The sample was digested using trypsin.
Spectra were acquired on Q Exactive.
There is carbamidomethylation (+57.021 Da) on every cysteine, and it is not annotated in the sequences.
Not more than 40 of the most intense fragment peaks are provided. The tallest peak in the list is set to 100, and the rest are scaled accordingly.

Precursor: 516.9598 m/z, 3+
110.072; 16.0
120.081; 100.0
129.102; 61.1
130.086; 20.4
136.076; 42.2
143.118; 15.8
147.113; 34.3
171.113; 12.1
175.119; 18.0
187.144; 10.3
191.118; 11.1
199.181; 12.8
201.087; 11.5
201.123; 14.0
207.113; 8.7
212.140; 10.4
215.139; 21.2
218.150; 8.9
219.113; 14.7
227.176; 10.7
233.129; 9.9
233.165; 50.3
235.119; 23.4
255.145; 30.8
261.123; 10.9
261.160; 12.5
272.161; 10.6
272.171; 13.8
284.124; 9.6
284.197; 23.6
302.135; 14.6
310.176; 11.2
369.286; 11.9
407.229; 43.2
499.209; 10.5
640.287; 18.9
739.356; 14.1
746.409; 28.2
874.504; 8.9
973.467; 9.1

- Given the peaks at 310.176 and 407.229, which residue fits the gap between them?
  Between the peaks lies a gap of 97.053, matching proline (P), for which the residue mass is 97.053.

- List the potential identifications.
  IFAETLKPEIPYK (99%)

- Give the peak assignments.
  147.113 (y1), 310.176 (y2), 407.229 (y3), 746.409 (y6), 874.504 (y7), 261.160 (b2), 129.102 (y1-H2O), 130.086 (y1-NH3), 233.165 (a2), 187.144 (int TL-CO), 191.118 (int FA-CO), 201.087 (int AE), 215.139 (int TL), 219.113 (int FA), 233.129 (int PY-CO), 261.123 (int PY), 284.124 (int AET-H2O), 302.135 (int AET), 120.081 (imm F), 136.076 (imm Y)

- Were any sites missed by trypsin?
  Count: 0.

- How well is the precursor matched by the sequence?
  Computed m/z 516.9606, giving -1.5 ppm error.

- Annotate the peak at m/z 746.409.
  Peak m/z 746.409 -> y6: the last 6 residues (PEIPYK), charge 1+.

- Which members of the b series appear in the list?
  b2.